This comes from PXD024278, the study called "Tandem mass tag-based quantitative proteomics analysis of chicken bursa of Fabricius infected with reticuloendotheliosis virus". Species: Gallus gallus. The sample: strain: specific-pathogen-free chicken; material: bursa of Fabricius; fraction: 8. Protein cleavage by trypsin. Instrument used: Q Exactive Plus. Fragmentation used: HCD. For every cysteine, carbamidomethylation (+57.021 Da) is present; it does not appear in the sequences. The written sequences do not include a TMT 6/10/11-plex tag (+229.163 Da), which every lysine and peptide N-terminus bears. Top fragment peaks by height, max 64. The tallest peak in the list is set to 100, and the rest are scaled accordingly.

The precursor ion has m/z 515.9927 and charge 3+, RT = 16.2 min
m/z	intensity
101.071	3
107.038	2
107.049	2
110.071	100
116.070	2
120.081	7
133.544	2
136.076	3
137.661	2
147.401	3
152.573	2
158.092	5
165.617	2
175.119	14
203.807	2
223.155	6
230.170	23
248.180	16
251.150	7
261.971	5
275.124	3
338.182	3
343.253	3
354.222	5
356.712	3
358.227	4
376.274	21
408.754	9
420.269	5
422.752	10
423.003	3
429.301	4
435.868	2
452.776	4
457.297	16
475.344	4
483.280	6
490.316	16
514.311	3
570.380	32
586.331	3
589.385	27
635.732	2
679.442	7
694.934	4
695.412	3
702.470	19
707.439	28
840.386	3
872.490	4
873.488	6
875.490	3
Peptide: GAVLHHLVNK (confident)
Modifications: only the fixed ones
Calculated monoisotopic mass: 1544.9557 Da
Precursor error: +0.4 ppm
Explained intensity: 70%
Cleavages seen: 8 of 9
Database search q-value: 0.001
Protein match: Chromosome alignment-maintaining phosphoprotein 1 (CHAMP1, A0A8V0YM97)
Location: 860-869
Species: Gallus gallus
Peak identities:
110.071 Imm-H
223.155 internal LH-28
230.170 tag ion
251.150 internal LH
275.124 internal HH
354.222 b5^2
358.227 b2
376.274 y1
420.269 y5^2
422.752 b6^2
429.301 a3
457.297 b3
490.316 y2
570.380 b4
589.385 y3
679.442 a5
702.470 y4
707.439 b5